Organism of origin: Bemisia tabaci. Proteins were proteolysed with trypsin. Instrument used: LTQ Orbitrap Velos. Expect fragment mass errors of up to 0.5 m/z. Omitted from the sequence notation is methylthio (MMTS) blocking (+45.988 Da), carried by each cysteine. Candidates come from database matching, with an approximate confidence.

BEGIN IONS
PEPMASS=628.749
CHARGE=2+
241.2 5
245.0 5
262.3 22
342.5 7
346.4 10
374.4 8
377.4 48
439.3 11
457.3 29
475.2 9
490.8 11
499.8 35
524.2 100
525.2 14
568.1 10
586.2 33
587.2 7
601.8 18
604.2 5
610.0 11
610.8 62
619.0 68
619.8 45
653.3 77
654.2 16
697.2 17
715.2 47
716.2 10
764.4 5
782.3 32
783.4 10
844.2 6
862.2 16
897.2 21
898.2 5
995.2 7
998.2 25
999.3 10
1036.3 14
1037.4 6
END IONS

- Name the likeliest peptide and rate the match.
  EETDEEFDSR (99%)

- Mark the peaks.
  m/z 524.2: y4
m/z 653.3: y5
m/z 377.4: y3
m/z 715.2: b6-H2O
m/z 499.8: y8²⁺
m/z 586.2: b5-H2O
m/z 782.3: y6
m/z 457.3: b4-H2O
m/z 998.2: y8
m/z 262.3: y2
m/z 897.2: y7
m/z 654.2: y5+i
m/z 862.2: b7-H2O
m/z 525.2: y4+i
m/z 490.8: y8-H2O²⁺
m/z 783.4: y6+i
m/z 716.2: b6-H2O+i
m/z 999.3: y8+i
m/z 475.2: b4
m/z 995.2: b8
m/z 587.2: b5-H2O+i
m/z 245.0: y2-NH3
m/z 241.2: b2-H2O
m/z 898.2: y7+i
m/z 764.4: y6-H2O
m/z 604.2: b5

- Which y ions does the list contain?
  y2, y3, y4, y5, y6, y7 and y8.

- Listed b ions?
  b4, b5 and b8.